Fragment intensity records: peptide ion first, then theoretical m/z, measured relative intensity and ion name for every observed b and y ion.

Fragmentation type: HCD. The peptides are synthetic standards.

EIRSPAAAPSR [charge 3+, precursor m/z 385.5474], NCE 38
[359.204, 100%] [y3]  [175.119, 50%] [y1]  [501.278, 47%] [y5]  [430.241, 32%] [y4]  [262.151, 31%] [y2]  [180.106, 30%] [y3^2]  [654.357, 27%] [b6]  [725.394, 20%] [b7]  [399.235, 14%] [b3]  [486.267, 14%] [b4]
[572.315, 9%] [y6]  [292.164, 4%] [b5^2]  [456.754, 3%] [y9^2]  [583.320, 2%] [b5]  [243.134, 1%] [b2]  [669.368, 1%] [y7]  [513.296, 1%] [y10^2]  [215.624, 1%] [y4^2]  [796.431, 1%] [b8]  [327.682, 1%] [b6^2]

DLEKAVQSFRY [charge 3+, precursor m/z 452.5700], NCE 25
[564.296, 100%] [y9^2]  [572.283, 77%] [y4]  [700.341, 24%] [y5]  [229.118, 23%] [b2]  [557.293, 19%] [b5]  [656.361, 17%] [b6]  [499.775, 16%] [y8^2]  [485.251, 15%] [y3]  [870.447, 13%] [y7]  [486.256, 6%] [b4]
[799.410, 6%] [y6]  [871.452, 5%] [b8]  [338.182, 5%] [y2]  [620.838, 4%] [y10^2]  [350.674, 4%] [y5^2]  [286.645, 4%] [y4^2]  [182.081, 3%] [y1]  [358.161, 2%] [b3]  [392.714, 2%] [b7^2]  [784.420, 2%] [b7]
[328.684, 1%] [b6^2]  [587.814, 1%] [b10^2]  [243.129, 1%] [y3^2]  [400.208, 1%] [y6^2]

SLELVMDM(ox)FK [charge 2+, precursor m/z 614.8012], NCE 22
[687.284, 100%] [y5]  [786.352, 80%] [y6]  [330.166, 72%] [b3]  [201.123, 70%] [b2]  [1028.479, 58%] [y8]  [899.437, 54%] [y7]  [443.250, 47%] [b4]  [556.244, 31%] [y4]  [542.318, 29%] [b5]  [514.743, 21%] [y8^2]
[147.113, 8%] [y1]  [441.217, 7%] [y3]  [673.359, 6%] [b6]  [393.680, 5%] [y6^2]  [294.181, 5%] [y2]  [571.285, 3%] [y9^2]  [1082.490, 2%] [b9]  [935.421, 1%] [b8]  [450.222, 1%] [y7^2]  [788.386, 1%] [b7]
[344.146, 1%] [y5^2]

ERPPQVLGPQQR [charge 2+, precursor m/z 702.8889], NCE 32
[1119.627, 100%] [y10]  [560.317, 63%] [y10^2]  [638.368, 61%] [y11^2]  [286.151, 58%] [b2]  [175.119, 16%] [y1]  [1102.600, 16%] [b10]  [820.468, 14%] [b7]  [1022.574, 12%] [y9]  [877.489, 11%] [b8]  [585.310, 11%] [y5]
[698.394, 10%] [y6]  [1230.659, 10%] [b11]  [511.791, 8%] [y9^2]  [707.383, 7%] [b6]  [797.463, 6%] [y7]  [528.289, 4%] [y4]  [608.315, 4%] [b5]  [925.521, 3%] [y8]  [303.178, 3%] [y2]  [615.833, 1%] [b11^2]

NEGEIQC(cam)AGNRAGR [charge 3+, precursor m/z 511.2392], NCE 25
[644.812, 100%] [y12^2]  [551.780, 22%] [y10^2]  [495.238, 20%] [y9^2]  [244.093, 13%] [b2]  [616.302, 9%] [y11^2]  [431.209, 8%] [y8^2]  [709.334, 7%] [y13^2]  [430.157, 3%] [b4]  [301.114, 2%] [b3]  [351.194, 2%] [y7^2]
[831.330, 1%] [b7]  [315.675, 1%] [y6^2]  [543.241, 1%] [b5]  [175.119, 1%] [y1]  [287.164, 1%] [y5^2]

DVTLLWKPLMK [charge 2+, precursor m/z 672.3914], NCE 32
[488.290, 100%] [y4]  [802.464, 76%] [y6]  [915.548, 66%] [y7]  [316.150, 45%] [b3]  [616.385, 36%] [y5]  [565.344, 34%] [y9^2]  [215.103, 27%] [b2]  [1028.633, 21%] [y8]  [1129.680, 19%] [y9]  [278.153, 19%] [y2]
[429.234, 18%] [b4]  [147.113, 17%] [y1]  [458.278, 16%] [y7^2]  [542.318, 15%] [b5]  [514.820, 12%] [y8^2]  [728.398, 6%] [b6]  [614.878, 5%] [y10^2]  [391.237, 3%] [y3]  [401.736, 2%] [y6^2]  [953.545, 2%] [b8]
[1066.630, 2%] [b9]

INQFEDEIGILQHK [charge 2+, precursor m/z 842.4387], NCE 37
[284.172, 100%] [y2]  [695.420, 71%] [y6]  [525.314, 62%] [y4]  [228.134, 55%] [b2]  [356.193, 40%] [b3]  [808.504, 25%] [y7]  [1052.573, 22%] [y9]  [1181.616, 22%] [y10]  [412.230, 20%] [y3]  [1328.684, 17%] [y11]
[937.547, 15%] [y8]  [147.113, 15%] [y1]  [638.398, 10%] [y5]  [503.261, 4%] [b4]

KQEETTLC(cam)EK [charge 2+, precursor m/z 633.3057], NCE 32
[147.113, 100%] [y1]  [1009.451, 74%] [y8]  [1137.509, 66%] [y9]  [436.186, 53%] [y3]  [560.253, 43%] [b9^2]  [616.294, 37%] [b5]  [751.365, 30%] [y6]  [549.270, 30%] [y4]  [880.408, 25%] [y7]  [830.425, 24%] [b7]

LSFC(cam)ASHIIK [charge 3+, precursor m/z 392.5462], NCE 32
[828.440, 100%] [y7]  [668.409, 88%] [y6]  [147.113, 63%] [y1]  [597.372, 41%] [y5]  [414.723, 41%] [y7^2]  [260.197, 30%] [y2]  [201.123, 24%] [b2]  [510.340, 21%] [y4]  [373.281, 20%] [y3]  [488.258, 11%] [y8^2]
[803.350, 10%] [b7]  [531.774, 6%] [y9^2]  [334.708, 4%] [y6^2]  [255.674, 2%] [y4^2]  [299.190, 2%] [y5^2]  [916.435, 2%] [b8]  [666.292, 2%] [b6]  [975.508, 2%] [y8]

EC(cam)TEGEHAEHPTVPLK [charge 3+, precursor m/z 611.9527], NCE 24
[772.889, 100%] [y14^2]  [657.844, 47%] [y12^2]  [722.365, 27%] [y13^2]  [654.419, 22%] [y6]  [290.081, 19%] [b2]  [327.713, 15%] [y6^2]  [147.113, 13%] [y1]  [564.812, 13%] [y10^2]  [357.250, 12%] [y3]  [844.373, 11%] [b15^2]
[590.720, 8%] [b10^2]  [852.904, 6%] [y15^2]  [496.282, 6%] [y9^2]  [739.304, 5%] [b13^2]  [629.333, 4%] [y11^2]  [396.242, 4%] [y7^2]  [791.477, 3%] [y7]  [391.128, 3%] [b3]  [1180.432, 2%] [b10]  [520.171, 2%] [b4]
[920.520, 2%] [y8]  [557.366, 2%] [y5]  [787.831, 1%] [b14^2]  [1043.373, 1%] [b9]  [991.557, 1%] [y9]  [460.764, 1%] [y8^2]  [689.770, 1%] [b12^2]  [260.197, 1%] [y2]  [456.318, 1%] [y4]  [843.294, 1%] [b7]

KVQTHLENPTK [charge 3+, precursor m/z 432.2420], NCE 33
[147.113, 100%] [y1]  [345.213, 86%] [y3]  [475.756, 66%] [b8^2]  [701.383, 61%] [y6]  [588.299, 56%] [y5]  [594.336, 50%] [b5]  [583.812, 45%] [y10^2]  [459.256, 40%] [y4]  [419.725, 34%] [y7^2]  [248.160, 32%] [y2]
[418.735, 29%] [b7^2]  [939.489, 29%] [y8]  [470.248, 28%] [y8^2]  [838.442, 26%] [y7]  [297.672, 24%] [b5^2]  [574.807, 15%] [b10^2]  [950.505, 14%] [b8]  [534.278, 14%] [y9^2]  [354.214, 12%] [b6^2]  [836.462, 7%] [b7]
[524.283, 7%] [b9^2]  [707.420, 6%] [b6]  [228.171, 5%] [b2]  [351.195, 5%] [y6^2]

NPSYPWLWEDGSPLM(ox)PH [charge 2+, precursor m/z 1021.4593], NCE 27
[1580.720, 100%] [y13]  [790.864, 50%] [y13^2]  [1184.504, 49%] [y10]  [253.130, 47%] [y2]  [212.103, 44%] [b2]  [610.302, 33%] [y5]  [998.425, 25%] [y9]  [872.395, 24%] [y14^2]  [754.355, 22%] [y7]  [462.198, 21%] [b4]
[964.438, 20%] [y16^2]  [1297.588, 17%] [y11]  [299.135, 17%] [b3]  [869.382, 16%] [y8]  [858.414, 15%] [b7]  [400.165, 8%] [y3]  [1483.667, 7%] [y12]  [745.330, 6%] [b6]  [156.077, 6%] [y1]  [1743.784, 6%] [y14]
[697.334, 5%] [y6]  [1044.494, 5%] [b8]  [1432.617, 4%] [b12]  [1288.563, 4%] [b10]  [1173.536, 2%] [b9]  [915.911, 2%] [y15^2]  [559.251, 1%] [b5]  [1830.816, 1%] [y15]

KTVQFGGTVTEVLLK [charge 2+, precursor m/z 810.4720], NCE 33
[1016.599, 100%] [y10]  [1163.667, 92%] [y11]  [260.197, 83%] [y2]  [1148.595, 80%] [b11]  [147.113, 72%] [y1]  [1247.663, 63%] [b12]  [373.281, 57%] [y3]  [1360.747, 39%] [b13]  [1291.726, 37%] [y12]  [472.349, 33%] [y4]
[918.504, 31%] [b9]  [574.801, 30%] [b11^2]  [1491.842, 27%] [y14]  [959.577, 27%] [y9]  [702.440, 25%] [y6]  [1390.794, 25%] [y13]  [624.335, 24%] [b12^2]  [604.345, 23%] [b5]  [329.218, 21%] [b3]  [510.280, 20%] [b10^2]
[1019.552, 17%] [b10]  [230.150, 17%] [b2]  [819.436, 15%] [b8]  [457.277, 15%] [b4]  [601.392, 13%] [y5]  [1473.831, 12%] [b14]  [661.367, 8%] [b6]  [718.388, 6%] [b7]  [902.556, 4%] [y8]

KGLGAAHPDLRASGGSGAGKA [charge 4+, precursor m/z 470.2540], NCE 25
[583.971, 100%] [y20^3]  [554.289, 81%] [b19^3]  [415.218, 78%] [y14^3]  [622.323, 72%] [y14^2]  [318.185, 44%] [b7^2]  [516.283, 42%] [y12^2]  [535.281, 36%] [b18^3]  [635.362, 33%] [b7]  [766.900, 22%] [b17^2]  [186.124, 18%] [b2]
[498.303, 13%] [b6]  [527.269, 13%] [y18^3]  [564.964, 13%] [y19^3]  [511.602, 13%] [b17^3]  [460.904, 9%] [y15^3]  [424.225, 8%] [b9^2]  [573.797, 7%] [y13^2]  [738.389, 5%] [b16^2]